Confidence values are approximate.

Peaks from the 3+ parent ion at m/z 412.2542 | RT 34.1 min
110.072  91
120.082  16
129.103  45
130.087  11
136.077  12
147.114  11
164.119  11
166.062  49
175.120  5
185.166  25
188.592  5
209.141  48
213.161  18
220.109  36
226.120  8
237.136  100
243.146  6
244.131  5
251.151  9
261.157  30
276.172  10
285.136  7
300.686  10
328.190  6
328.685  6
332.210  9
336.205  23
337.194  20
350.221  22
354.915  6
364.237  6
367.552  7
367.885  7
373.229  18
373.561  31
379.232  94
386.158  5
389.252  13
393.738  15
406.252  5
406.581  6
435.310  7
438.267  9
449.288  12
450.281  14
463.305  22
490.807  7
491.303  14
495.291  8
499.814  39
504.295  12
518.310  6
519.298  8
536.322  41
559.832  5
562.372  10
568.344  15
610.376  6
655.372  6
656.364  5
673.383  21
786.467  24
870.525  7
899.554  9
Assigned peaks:
ion	m/z
immonium H	110.072
immonium F	120.082
y1-H2O	129.103
y1-NH3	130.087
y1	147.114
VI-CO internal	185.166
a2	209.141
VI internal	213.161
b2	237.136
y2-H2O	243.146
y2-NH3	244.131
LH internal	251.151
y2	261.157
FK internal	276.172
HF internal	285.136
y5-NH3(2+)	328.685
b3	336.205
y5(2+)	337.194
b6(2+)	350.221
ILH internal	364.237
y9(3+)	379.232
y3	389.252
y6(2+)	393.738
parent-H2O(3+)	406.252
parent-NH3(3+)	406.581
b4	449.288
y7(2+)	450.281
HVIL internal	463.305
y8-NH3(2+)	491.303
y8(2+)	499.814
y4-H2O	518.310
y4-NH3	519.298
y4	536.322
y9-NH3(2+)	559.832
b5	562.372
y9(2+)	568.344
y5	673.383
y6	786.467
y7	899.554
Best match: VHVILHFKNK
How sure: 99%
Calculated monoisotopic mass: 1233.7346 Da; Bonds covered: 9 of 9; Neutral mass: 1233.741 Da; Stretches of unproven order: none

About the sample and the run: Species sampled: Homo sapiens. The proteins had been digested by trypsin. Fragmentation by HCD.